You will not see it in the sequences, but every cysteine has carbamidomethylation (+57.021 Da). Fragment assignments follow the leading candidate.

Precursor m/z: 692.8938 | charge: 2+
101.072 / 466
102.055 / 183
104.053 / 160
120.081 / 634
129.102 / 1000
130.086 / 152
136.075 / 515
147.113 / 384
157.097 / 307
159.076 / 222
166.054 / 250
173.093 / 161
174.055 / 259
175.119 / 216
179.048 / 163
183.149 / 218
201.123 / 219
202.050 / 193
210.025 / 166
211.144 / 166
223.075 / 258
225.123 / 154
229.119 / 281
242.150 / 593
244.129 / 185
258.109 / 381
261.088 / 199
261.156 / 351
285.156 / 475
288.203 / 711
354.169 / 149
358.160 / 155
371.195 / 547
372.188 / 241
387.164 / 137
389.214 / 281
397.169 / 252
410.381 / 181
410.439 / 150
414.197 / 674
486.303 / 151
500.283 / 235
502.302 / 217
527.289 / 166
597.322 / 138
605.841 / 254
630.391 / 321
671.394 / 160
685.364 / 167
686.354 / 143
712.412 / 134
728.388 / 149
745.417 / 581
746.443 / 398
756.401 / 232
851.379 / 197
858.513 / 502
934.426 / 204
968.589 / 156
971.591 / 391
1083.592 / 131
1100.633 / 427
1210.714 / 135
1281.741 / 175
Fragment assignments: y1 147.113 | y2 261.156 | y3 389.214 | y4 502.302 | y5 630.391 | y6 745.417 | y7 858.513 | y8 971.591 | y8^2 486.303 | y9 1100.633 | b1 157.097 | b2 285.156 | b3 414.197 | b4 527.289 | y1-17 130.086 | y2-17 244.129 | y3-17 372.188 | y6-17 728.388 | y9-17 1083.592 | y10-18^2 605.841 | b3-17 397.169 | a1 129.102 | int. ID-28 201.123 | int. ID 229.119 | int. LQ 242.150 | int. QE 258.109 | int. QEL 371.195 | immonium Q 101.072 | immonium E 102.055
Assignment: [Carbamyl]-LQELIDKLQNK, 90%
Formula: C60H105N17O20; Mass error: +0.6 ppm; Share of listed intensity explained: 57%; Bond coverage: 10 of 10; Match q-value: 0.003; Precursor neutral mass: 1383.773 Da; Stretches of unproven order: none

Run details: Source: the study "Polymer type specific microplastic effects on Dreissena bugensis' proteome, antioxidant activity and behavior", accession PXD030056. This sample is of Dreissena rostriformis bugensis origin. Protease: trypsin. Tandem mass spectra were obtained on Q Exactive HF-X.